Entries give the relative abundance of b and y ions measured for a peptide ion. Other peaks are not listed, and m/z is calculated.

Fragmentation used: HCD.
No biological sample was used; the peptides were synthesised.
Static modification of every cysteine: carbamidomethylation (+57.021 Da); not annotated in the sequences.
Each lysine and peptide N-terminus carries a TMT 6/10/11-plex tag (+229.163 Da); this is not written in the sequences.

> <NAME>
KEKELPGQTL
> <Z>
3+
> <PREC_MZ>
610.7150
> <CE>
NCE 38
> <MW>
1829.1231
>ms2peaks
601.889 100 [b4 2+]
233.150 76 [y2]
658.431 70 [b5 2+]
132.102 34 [y1]
735.468 34 [b7 2+]
799.498 32 [b8 2+]
515.282 31 [y5]
358.739 11 [b2 2+]
537.368 10 [b3 2+]
706.958 8 [b6 2+]
294.218 6 [b1 2+]
628.366 5 [y6]
587.428 4 [b1]
716.471 4 [b2]
361.208 3 [y3]
850.021 2 [b9 2+]
1315.855 2 [b5]
1202.771 1 [b4]
END

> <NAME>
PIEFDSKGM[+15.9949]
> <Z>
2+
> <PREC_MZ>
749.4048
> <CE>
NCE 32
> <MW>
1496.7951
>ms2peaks
831.445 100 [b5]
569.350 43 [b3]
667.365 42 [y4]
666.882 33 [b8 2+]
638.371 29 [b7 2+]
440.307 22 [b2]
716.418 19 [b4]
929.460 13 [y6]
918.477 11 [b6]
1058.503 11 [y7]
782.392 7 [y5]
1171.587 5 [y8]
166.053 4 [y1]
327.223 2 [b1]
580.333 2 [y3]
END

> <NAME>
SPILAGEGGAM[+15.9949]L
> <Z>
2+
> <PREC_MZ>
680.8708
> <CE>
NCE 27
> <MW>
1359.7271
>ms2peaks
279.137 100 [y2]
1082.604 78 [b10]
711.460 60 [b5]
897.524 53 [b7]
640.423 35 [b4]
1011.567 29 [b9]
954.546 25 [b8]
768.482 22 [b6]
527.339 19 [b3]
350.174 17 [y3]
464.217 14 [y5]
650.281 12 [y7]
834.403 10 [y9]
317.202 8 [b1]
721.319 7 [y8]
132.102 4 [y1]
END

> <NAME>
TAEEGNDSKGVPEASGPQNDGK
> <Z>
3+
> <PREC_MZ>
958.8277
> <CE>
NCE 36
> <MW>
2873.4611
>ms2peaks
433.297 100 [y2]
773.909 73 [b11 2+]
1328.664 64 [y11]
724.375 53 [b10 2+]
946.432 47 [b7]
887.478 46 [y6]
944.500 29 [y7]
1031.532 24 [y8]
886.957 21 [b13 2+]
965.026 21 [y15 2+]
531.298 19 [b3]
662.367 19 [y4]
1102.569 19 [y9]
331.218 17 [b1]
660.340 16 [b4]
695.864 16 [b9 2+]
548.324 13 [y3]
664.836 13 [y11 2+]
922.476 12 [b14 2+]
1221.593 12 [b20 2+]
402.255 11 [b2]
1546.811 11 [b11]
1390.721 10 [b9]
376.276 9 [y1]
994.502 7 [b16 2+]
1108.071 7 [y18 2+]
1447.743 7 [b10]
1033.464 6 [b8]
444.243 5 [y6 2+]
831.405 5 [b6]
1231.612 5 [y10]
1484.754 5 [y13]
717.362 4 [b5]
790.426 4 [y5]
1164.079 4 [b19 2+]
1272.633 4 [y21 2+]
921.510 3 [y14 2+]
1772.907 3 [b13]
472.754 2 [y7 2+]
822.436 2 [b12 2+]
1022.539 2 [y16 2+]
1107.058 2 [b18 2+]
1427.733 2 [y12]
1237.114 1 [y20 2+]
1250.104 1 [b21 2+]
END